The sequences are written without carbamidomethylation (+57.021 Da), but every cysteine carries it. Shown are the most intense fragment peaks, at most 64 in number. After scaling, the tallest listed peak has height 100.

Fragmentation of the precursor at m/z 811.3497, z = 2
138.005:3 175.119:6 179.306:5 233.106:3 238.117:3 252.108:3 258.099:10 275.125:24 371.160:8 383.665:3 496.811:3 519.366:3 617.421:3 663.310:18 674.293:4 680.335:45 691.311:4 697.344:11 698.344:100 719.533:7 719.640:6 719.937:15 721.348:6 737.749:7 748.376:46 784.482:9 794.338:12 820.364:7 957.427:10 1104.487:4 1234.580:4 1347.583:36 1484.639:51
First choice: HHNEFHEQCVER [near certain]
Elemental formula: C67H96N24O22S | Matched intensity: 32% | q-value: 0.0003 | Order taken from the database: N3-E4, Q8-E11
Fragment ions: y1 = 175.12 | b2 = 275.13 | b3-H2O = 371.16 | y10++ = 674.29 | y5 = 691.31 | y6 = 820.36 | y7 = 957.43 | y8 = 1104.49 | y10 = 1347.58 | y11 = 1484.64

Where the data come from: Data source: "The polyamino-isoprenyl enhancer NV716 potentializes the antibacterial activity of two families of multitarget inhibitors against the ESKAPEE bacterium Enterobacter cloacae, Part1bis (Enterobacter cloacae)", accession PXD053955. organism=Enterobacter cloacae. Sample conditions: strain: ATCC 23355; material: cell lysate; extract: streptavidin enrichment of click-labelled proteins. Digestion protease: trypsin. Spectra were acquired on Q Exactive Plus. The software merged each recognised isotope cluster into one peak at charge 1.